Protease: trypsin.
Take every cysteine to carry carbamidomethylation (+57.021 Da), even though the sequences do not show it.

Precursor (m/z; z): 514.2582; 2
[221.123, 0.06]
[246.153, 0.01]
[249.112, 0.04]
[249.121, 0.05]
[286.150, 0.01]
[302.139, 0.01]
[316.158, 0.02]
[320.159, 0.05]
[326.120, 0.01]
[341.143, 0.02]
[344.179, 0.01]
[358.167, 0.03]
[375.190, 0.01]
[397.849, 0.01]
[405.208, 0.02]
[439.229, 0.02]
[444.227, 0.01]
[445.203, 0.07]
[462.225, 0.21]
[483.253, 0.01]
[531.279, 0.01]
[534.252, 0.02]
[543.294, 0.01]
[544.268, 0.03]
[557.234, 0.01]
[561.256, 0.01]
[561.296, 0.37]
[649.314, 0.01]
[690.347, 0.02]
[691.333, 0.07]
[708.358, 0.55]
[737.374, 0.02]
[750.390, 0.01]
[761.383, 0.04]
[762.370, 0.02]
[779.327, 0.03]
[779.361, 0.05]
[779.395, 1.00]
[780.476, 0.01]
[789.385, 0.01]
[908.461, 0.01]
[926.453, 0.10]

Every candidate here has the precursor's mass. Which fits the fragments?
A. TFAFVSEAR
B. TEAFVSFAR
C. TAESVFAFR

Choice A, TFAFVSEAR. A count of matched b and y ions gives 7 for A, 2 for B and 1 for C.

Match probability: 99%
Labelled peaks: 246.153 y2, 375.190 y3, 462.225 y4, 561.296 y5, 708.358 y6, 779.395 y7, 926.453 y8, 249.121 b2, 320.159 b3, 358.167 y3-NH3, 445.203 y4-NH3, 544.268 y5-NH3, 690.347 y6-H2O, 691.333 y6-NH3, 761.383 y7-H2O, 762.370 y7-NH3, 908.461 y8-H2O, 221.123 a2, 405.208 int AFVS